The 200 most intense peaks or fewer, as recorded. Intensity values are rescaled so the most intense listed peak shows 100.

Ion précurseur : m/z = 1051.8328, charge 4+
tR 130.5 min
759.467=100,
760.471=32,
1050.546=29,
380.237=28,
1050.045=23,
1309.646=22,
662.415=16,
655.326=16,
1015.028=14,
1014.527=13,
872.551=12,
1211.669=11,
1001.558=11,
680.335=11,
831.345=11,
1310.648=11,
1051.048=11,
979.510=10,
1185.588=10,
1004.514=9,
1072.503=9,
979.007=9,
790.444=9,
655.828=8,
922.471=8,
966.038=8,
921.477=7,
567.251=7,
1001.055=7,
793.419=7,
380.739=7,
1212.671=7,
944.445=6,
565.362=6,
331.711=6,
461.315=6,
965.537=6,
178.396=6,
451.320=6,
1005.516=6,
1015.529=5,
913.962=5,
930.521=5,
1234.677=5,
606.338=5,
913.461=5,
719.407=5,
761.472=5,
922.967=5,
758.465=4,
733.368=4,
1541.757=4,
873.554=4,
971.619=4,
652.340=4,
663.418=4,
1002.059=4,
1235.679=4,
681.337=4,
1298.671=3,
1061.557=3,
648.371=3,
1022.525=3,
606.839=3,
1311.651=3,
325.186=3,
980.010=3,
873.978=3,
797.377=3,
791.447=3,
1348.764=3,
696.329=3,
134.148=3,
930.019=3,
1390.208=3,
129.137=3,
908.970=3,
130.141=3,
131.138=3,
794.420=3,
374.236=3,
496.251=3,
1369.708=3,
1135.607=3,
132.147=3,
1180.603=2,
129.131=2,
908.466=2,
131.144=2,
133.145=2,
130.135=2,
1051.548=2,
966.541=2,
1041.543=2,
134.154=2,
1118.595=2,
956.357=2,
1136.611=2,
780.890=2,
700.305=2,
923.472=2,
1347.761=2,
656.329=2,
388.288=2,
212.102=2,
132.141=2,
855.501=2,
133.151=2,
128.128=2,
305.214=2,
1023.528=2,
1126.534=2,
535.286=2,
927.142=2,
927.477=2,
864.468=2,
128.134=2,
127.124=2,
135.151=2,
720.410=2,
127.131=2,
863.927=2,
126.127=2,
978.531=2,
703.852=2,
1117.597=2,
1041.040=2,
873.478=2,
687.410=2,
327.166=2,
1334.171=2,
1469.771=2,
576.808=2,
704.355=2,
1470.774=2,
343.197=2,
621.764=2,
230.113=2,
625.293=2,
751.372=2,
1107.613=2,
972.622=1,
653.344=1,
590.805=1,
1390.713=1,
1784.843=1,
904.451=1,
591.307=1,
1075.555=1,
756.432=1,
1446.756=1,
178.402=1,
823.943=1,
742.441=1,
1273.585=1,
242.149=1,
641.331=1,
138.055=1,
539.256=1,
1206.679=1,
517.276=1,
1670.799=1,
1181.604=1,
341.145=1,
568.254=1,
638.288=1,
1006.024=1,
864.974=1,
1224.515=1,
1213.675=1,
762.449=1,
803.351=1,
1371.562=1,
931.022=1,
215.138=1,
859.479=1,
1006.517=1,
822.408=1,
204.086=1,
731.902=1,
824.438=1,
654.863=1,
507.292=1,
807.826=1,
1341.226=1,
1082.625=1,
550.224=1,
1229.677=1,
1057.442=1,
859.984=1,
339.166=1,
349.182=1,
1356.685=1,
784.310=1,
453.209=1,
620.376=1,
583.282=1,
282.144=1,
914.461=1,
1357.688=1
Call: (+304.21)-RPES(+79.97)VGGLEPPGPSVIAAPPSGGGNILQTLVLPPNK(+304.21)
Conf.: near certain
PTMs: a TMTpro tag on the N-terminus, phosphorylation on S4 and a TMTpro tag on K36; Chemical formula: C173[13C]14H310N45[15N]4O57P; Calculated mass: 4203.2954 Da; Protein match: Protein capicua homolog (CIC, Q96RK0); Residues: 1511-1546; Taxon: Homo sapiens
Fragment ions:
451.320: y1+ +K(+304.21)
565.362: y2+ +N
662.415: y3+ +P
331.711: y3++
759.467: y4+ +P
380.237: y4++
872.551: y5+ +L
971.619: y6+ +V
461.315: b1+ +(+304.21)-R
687.410: b3+ +PE
1180.603: b8+
590.805: b8++
1309.646: b9+ +E
655.326: b9++
703.852: b10++ +P
780.890: b12++ +PG
922.471: b15++ +PSV
979.007: b16++ +I
1014.527: b17++ +A
1050.045: b18++ +A
742.441: y4-NH3+
756.432: b4-H3PO4+
855.501: b5-H3PO4+
1082.625: b8-H3PO4+
1211.669: b9-H3PO4+
606.338: b9-H3PO4++
654.863: b10-H3PO4++
731.902: b12-H3PO4++
823.943: b14-H3PO4++
863.927: b14-H2O++
873.478: b15-H3PO4++
913.461: b15-H2O++
930.019: b16-H3PO4++
965.537: b17-H3PO4++
1001.055: b18-H3PO4++
1041.040: b18-H2O++
212.102: int. PN
215.138: int. TL
230.113: int. QT
242.149: int. LQ
282.144: int. PPS
325.186: int. LQT-H2O
339.166: int. PGPS
343.197: int. LQT
453.209: int. PPSGGG
535.286: int. PPGPSV
305.214: whole tag
126.127: reporter
127.124: reporter
127.131: reporter
128.128: reporter
128.134: reporter
129.131: reporter
129.137: reporter
130.135: reporter
130.141: reporter
131.138: reporter
131.144: reporter
132.141: reporter
132.147: reporter
133.145: reporter
133.151: reporter
134.148: reporter
134.154: reporter
135.151: reporter
380.739: y4++ isotope
591.307: b8++ isotope
606.839: b9-H3PO4++ isotope
655.828: b9++ isotope
656.329: b9++ 2nd isotope
663.418: y3+ isotope
704.355: b10++ isotope
760.471: y4+ isotope
761.472: y4+ 2nd isotope
824.438: b14-H3PO4++ isotope
873.554: y5+ isotope
873.978: b15-H3PO4++ isotope
913.962: b15-H2O++ isotope
914.461: b15-H2O++ 2nd isotope
922.967: b15++ isotope
923.472: b15++ 2nd isotope
930.521: b16-H3PO4++ isotope
931.022: b16-H3PO4++ 2nd isotope
966.038: b17-H3PO4++ isotope
966.541: b17-H3PO4++ 2nd isotope
972.622: y6+ isotope
979.510: b16++ isotope
980.010: b16++ 2nd isotope
1001.558: b18-H3PO4++ isotope
1002.059: b18-H3PO4++ 2nd isotope
1015.028: b17++ isotope
1015.529: b17++ 2nd isotope
1041.543: b18-H2O++ isotope
1050.546: b18++ isotope
1051.048: b18++ 2nd isotope
1051.548: b18++ 3rd isotope
1181.604: b8+ isotope
1212.671: b9-H3PO4+ isotope
1213.675: b9-H3PO4+ 2nd isotope
1310.648: b9+ isotope
1311.651: b9+ 2nd isotope

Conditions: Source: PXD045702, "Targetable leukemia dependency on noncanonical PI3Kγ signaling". The origin of the sample is Homo sapiens. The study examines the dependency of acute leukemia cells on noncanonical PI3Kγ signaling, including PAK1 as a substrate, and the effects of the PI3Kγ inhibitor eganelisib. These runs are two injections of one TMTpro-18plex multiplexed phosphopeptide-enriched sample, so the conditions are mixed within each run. Experimental condition: extract: phosphopeptide enrichment (Fe-NTA). Digested with trypsin. Data were collected with HCD fragmentation on Orbitrap Fusion Lumos.